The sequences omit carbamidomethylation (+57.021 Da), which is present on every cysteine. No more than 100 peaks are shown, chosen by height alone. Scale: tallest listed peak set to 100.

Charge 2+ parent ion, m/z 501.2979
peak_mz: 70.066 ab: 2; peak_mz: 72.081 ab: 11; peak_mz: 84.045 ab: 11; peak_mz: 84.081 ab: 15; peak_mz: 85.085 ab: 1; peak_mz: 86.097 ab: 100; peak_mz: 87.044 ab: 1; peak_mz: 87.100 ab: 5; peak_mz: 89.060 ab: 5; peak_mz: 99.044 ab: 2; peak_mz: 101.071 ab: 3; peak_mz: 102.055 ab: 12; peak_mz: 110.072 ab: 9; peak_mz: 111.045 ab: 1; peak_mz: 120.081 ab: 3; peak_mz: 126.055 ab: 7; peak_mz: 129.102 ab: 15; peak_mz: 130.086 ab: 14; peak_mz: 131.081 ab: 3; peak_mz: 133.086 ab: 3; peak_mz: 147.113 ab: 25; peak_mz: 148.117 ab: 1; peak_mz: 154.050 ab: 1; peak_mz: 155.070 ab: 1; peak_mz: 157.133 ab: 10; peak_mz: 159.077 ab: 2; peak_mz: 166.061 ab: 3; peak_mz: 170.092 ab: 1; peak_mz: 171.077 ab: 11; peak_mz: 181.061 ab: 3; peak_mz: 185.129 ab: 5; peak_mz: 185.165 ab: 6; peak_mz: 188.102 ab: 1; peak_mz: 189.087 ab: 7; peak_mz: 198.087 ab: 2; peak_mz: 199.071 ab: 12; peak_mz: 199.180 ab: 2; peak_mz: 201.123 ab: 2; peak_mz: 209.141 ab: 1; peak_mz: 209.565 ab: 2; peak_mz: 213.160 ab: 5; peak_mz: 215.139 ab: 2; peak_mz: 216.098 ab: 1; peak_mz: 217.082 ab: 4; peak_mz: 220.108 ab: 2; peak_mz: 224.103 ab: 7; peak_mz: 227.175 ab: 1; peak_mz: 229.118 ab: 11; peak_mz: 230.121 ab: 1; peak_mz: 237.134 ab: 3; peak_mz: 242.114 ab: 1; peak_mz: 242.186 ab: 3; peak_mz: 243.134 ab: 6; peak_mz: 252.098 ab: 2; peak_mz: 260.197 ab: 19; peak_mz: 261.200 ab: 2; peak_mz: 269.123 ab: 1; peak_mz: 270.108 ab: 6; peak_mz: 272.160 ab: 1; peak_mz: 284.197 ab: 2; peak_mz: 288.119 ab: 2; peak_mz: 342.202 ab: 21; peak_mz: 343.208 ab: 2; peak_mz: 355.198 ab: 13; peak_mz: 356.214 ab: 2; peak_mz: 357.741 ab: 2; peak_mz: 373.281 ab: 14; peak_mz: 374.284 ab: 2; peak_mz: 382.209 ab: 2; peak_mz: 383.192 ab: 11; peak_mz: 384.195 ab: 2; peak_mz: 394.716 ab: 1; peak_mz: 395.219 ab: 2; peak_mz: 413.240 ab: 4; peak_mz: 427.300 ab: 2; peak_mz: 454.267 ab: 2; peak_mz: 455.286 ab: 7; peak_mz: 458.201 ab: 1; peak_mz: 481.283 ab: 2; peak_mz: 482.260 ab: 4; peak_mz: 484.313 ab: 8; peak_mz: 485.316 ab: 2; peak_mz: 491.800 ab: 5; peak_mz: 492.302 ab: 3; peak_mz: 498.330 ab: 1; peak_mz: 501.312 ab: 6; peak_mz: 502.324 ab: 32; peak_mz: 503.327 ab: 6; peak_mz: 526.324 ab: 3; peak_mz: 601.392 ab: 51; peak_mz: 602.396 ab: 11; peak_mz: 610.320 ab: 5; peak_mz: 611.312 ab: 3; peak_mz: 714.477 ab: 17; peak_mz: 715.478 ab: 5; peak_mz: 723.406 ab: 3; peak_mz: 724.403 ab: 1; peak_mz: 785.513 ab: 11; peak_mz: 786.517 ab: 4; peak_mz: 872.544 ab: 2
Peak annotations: 147.113 = y1; 260.197 = y2; 373.281 = y3; 601.392 = y5; 714.477 = y6; 357.741 = y6++; 785.513 = y7; 872.544 = y8; 217.082 = b2; 288.119 = b3; 129.102 = y1-H2O; 130.086 = y1-NH3; 242.186 = y2-H2O; 484.313 = y4-H2O; 199.071 = b2-H2O; 270.108 = b3-H2O; 383.192 = b4-H2O; 482.260 = b5-H2O; 102.055 = a1; 189.087 = a2; 131.081 = internal SA-CO; 157.133 = internal AL-CO; 159.077 = internal SA; 185.129 = internal AL; 185.165 = internal LV-CO; 199.180 = internal LL-CO; 201.123 = internal VE-CO; 213.160 = internal LV; 215.139 = internal EL-CO; 227.175 = internal LL; 229.118 = internal VE; 243.134 = internal EL; 272.160 = internal SAL; 284.197 = internal ALV; 342.202 = internal LVE; 413.240 = internal ALVE; 455.286 = internal LVEL; 72.081 = immonium V; 84.045 = immonium E-H2O; 84.081 = immonium K-NH3; 86.097 = immonium L/I; 85.085 = immonium K-NH3 iso1; 87.100 = immonium L/I iso1; 148.117 = y1 iso1; 230.121 = internal VE iso1; 261.200 = y2 iso1; 343.208 = internal LVE iso1; 374.284 = y3 iso1; 384.195 = b4-H2O iso1; 485.316 = y4-H2O iso1; 602.396 = y5 iso1; 715.478 = y6 iso1; 786.517 = y7 iso1
Putative peptide: Q(deam)SALVELLK, 55% or QSALVELLK isolated at M+1, 40%
Either deamidation, or the instrument picked a heavier isotope.

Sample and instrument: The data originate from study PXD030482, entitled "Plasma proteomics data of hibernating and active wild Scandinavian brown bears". In terms of species, the sample is from Ursus arctos arctos. Sample conditions: material: blood plasma (EDTA); extract: 50K MWCO filter permeate. Digested with trypsin. Acquired on Q Exactive HF with HCD.